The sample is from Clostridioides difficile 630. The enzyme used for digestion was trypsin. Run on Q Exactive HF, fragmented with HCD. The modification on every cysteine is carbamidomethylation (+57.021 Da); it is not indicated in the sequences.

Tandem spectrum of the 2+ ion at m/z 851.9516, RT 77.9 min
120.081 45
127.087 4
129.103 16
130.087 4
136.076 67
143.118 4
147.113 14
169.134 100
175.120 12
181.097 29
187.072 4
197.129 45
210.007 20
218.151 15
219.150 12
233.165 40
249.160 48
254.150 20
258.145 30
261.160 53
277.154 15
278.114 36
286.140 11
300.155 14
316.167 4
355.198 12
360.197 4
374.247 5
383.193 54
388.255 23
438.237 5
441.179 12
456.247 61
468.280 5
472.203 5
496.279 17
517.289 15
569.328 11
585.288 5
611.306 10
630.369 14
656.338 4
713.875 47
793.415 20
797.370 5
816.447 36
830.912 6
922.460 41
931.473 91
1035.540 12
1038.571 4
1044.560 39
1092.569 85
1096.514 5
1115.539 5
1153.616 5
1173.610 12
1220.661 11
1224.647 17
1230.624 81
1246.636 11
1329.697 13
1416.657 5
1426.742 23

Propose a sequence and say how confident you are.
{"YIPVGEIN(+0.98)GEIEGLAK": 0.99}

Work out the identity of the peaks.
147.11 [y1], 218.15 [y2], 388.26 [y4], 816.45 [y8], 931.47 [y9], 1044.56 [y10], 1173.61 [y11], 1230.62 [y12], 1329.70 [y13], 1426.74 [y14], 713.88 [y14++], 277.15 [b2], 129.10 [y1-H2O], 130.09 [y1-NH3], 656.34 [y13-H2O++], 249.16 [a2], 254.15 [internal PVG], 286.14 [internal VGE], 300.16 [internal GEI], 383.19 [internal PVGE], 496.28 [internal PVGEI], 611.31 [internal PVGEIN(+0.98)], 136.08 [imm(Y)]

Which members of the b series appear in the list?
b2.

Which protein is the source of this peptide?
Coenzyme A disulfide reductase (CoA-disulfide reductase) (CoADR) (CD630_17970, Q187A7), residues 481 to 496.